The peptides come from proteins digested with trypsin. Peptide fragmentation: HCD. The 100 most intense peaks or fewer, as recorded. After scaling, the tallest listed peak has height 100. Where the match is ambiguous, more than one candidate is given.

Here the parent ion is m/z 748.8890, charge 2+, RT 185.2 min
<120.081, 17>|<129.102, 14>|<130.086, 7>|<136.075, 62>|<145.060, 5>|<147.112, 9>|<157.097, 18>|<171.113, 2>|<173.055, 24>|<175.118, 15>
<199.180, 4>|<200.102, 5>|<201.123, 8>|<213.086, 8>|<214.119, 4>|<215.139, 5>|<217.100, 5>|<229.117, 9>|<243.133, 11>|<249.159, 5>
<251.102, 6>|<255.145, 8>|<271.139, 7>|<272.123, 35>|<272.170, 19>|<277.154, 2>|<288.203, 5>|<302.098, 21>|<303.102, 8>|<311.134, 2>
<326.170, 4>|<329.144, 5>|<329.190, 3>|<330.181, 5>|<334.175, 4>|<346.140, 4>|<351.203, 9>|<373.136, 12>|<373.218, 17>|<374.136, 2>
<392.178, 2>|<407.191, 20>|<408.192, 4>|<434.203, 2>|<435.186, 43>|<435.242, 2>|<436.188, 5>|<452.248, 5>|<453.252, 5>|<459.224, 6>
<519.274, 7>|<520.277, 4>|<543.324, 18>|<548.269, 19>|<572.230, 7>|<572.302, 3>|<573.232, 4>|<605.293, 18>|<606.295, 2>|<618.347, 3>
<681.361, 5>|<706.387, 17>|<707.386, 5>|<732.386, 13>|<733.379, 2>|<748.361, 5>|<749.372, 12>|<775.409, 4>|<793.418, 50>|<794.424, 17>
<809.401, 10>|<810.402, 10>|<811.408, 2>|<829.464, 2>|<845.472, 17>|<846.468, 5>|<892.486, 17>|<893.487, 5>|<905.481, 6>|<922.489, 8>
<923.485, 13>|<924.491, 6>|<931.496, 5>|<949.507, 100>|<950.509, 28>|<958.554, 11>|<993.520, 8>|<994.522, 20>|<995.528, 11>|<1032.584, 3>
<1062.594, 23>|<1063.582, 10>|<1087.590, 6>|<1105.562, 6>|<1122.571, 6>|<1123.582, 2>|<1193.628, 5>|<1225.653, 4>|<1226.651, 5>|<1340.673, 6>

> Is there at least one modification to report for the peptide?
Yes - carbamylation on the N-terminus.

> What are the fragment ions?
175.118 y1+ +R
272.170 y2+ +P
373.218 y3+ +T
543.324 y5+ +GL
706.387 y6+ +Y
793.418 y7+ +S
892.486 y8+ +V
949.507 y9+ +G
1062.594 y10+ +L
1225.653 y11+ +Y
1340.673 y12+ +D
157.097 b1+ +(carb)-L
272.123 b2+ +D
435.186 b3+ +Y
548.269 b4+ +L
605.293 b5+ +G
255.145 y2-NH3+
775.409 y7-H2O+
931.496 y9-H2O+
129.102 a1+
407.191 a3+
520.277 a4+
171.113 internal LG
215.139 internal LT
249.159 internal YL-CO
251.102 internal SY
277.154 internal YL
334.175 internal YLG
392.178 internal DYL
136.075 imm(Y)
408.192 a3+ iso1
436.188 b3+ iso1
606.295 b5+ iso1
707.386 y6+ iso1
794.424 y7+ iso1
893.487 y8+ iso1
950.509 y9+ iso1
1226.651 y11+ iso1

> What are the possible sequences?
(carb)-LDYLGVSYGLTPR [0.99]

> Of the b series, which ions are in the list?
b1, b2, b3, b4 and b5.

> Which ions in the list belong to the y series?
y1, y2, y3, y5, y6, y7, y8, y9, y10, y11 and y12.

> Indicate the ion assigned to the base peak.
Peak at m/z 949.507, assigned y9+: the last 9 residues (GVSYGLTPR), charge 1+.